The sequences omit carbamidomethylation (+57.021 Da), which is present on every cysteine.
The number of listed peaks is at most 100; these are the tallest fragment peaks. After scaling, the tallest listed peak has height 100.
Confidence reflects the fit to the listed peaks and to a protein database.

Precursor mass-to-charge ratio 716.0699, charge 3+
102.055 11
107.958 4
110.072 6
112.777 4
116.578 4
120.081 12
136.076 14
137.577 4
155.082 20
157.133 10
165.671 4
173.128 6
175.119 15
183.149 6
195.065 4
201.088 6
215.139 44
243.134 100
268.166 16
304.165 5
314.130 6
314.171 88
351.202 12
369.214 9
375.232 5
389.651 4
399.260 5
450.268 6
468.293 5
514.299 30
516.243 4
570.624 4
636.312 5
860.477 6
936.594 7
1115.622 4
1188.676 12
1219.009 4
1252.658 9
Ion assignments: 102.055 (Imm-E); 110.072 (Imm-H); 155.082 (internal PG); 175.119 (y1+); 201.088 (internal EA); 215.139 (a2+); 243.134 (b2+); 268.166 (internal LPG); 304.165 (y2+); 314.171 (b3+); 369.214 (internal PGLT); 514.299 (y4+); 860.477 (y15++); 936.594 (y8-CH4SO+); 1115.622 (y9+); 1188.676 (y10-CH4SO+)
Top candidate: LEALPGLTVHDLM(+15.99)LLPIER
Estimated confidence: strong
Mass error: +0.5 ppm
Explained intensity: 73%
Bond coverage: 7 of 18
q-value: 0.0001
From protein: UvrABC system protein A (uvrA2, Q0K0W6)
Location: 443-461
Measured neutral mass: 2145.188 Da

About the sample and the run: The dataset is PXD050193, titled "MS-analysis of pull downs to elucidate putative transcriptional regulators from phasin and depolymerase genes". Sample species: Cupriavidus necator H16. Promoter pull-down assays with crude protein extracts of a Ralstonia eutropha (Cupriavidus necator) H16-derived PHA copolymer-producing strain were used to find putative transcriptional regulators of the phasin gene phaP1 and the depolymerase genes phaZ3 and phaZ5. Extracts came from the growth phase (24 h, basal PHA) and the PHA-accumulation phase (72 h) on canola oil. Sample conditions: strain: Re2058/pCB113 (derived from H16); material: promoter pull-down eluate from crude protein extract; medium: mineral salts medium with canola oil and urea; treatment: promoter DNA pull-down. Enzyme used for proteolysis: trypsin. The data come from Q Exactive HF. The peak lists were processed by MaxQuant, which moves fragments of known charge to their 1+ m/z.